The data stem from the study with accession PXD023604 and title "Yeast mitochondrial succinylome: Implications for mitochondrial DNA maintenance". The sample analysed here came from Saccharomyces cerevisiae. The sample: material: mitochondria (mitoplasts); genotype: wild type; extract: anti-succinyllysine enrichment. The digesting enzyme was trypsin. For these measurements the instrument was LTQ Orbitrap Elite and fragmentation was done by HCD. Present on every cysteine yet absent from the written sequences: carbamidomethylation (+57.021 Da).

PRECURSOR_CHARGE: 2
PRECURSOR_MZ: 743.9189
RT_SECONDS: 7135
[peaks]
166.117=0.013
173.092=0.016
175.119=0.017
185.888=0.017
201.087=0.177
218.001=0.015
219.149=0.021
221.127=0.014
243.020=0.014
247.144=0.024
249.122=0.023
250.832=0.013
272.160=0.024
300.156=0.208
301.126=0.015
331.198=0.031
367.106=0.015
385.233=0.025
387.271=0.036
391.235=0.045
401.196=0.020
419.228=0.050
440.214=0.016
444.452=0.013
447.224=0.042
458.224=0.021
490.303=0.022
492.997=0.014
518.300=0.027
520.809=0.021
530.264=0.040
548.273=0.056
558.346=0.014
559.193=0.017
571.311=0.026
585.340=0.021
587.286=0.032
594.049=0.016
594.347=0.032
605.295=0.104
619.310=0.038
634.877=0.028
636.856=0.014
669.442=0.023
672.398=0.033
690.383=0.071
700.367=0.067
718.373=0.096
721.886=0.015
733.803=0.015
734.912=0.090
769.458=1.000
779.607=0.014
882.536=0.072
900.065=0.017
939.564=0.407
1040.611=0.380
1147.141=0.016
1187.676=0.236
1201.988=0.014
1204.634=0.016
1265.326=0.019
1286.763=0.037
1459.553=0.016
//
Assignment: AEVFTGIPGK(+100.02)LVR
How sure: probable, 90%
PTMs: succinylation on K10 | Precursor error: +2.8 ppm | Backbone bonds with an ion: 9 of 12 | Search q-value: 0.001 | Protein: ATP synthase subunit beta, mitochondrial (ATP2, P00830) | Residues: 454-466 | Protein's organism: Saccharomyces cerevisiae
Ion assignments:
173.092 → a2
175.119 → y1
201.087 → b2
219.149 → int VF-CO
221.127 → int FT-CO
247.144 → int VF
249.122 → int FT
272.160 → a3
300.156 → b3
385.233 → y6++
387.271 → y3
419.228 → a4
447.224 → b4
520.809 → y9++
530.264 → b5-H2O
548.273 → b5
585.340 → y10-H2O++
587.286 → b6-H2O
594.347 → y10++
605.295 → b6
634.877 → y11-H2O++
672.398 → y5
690.383 → a7
700.367 → b7-H2O
718.373 → b7
734.912 → precursor-H2O++
769.458 → y6
882.536 → y7
939.564 → y8
1040.611 → y9
1187.676 → y10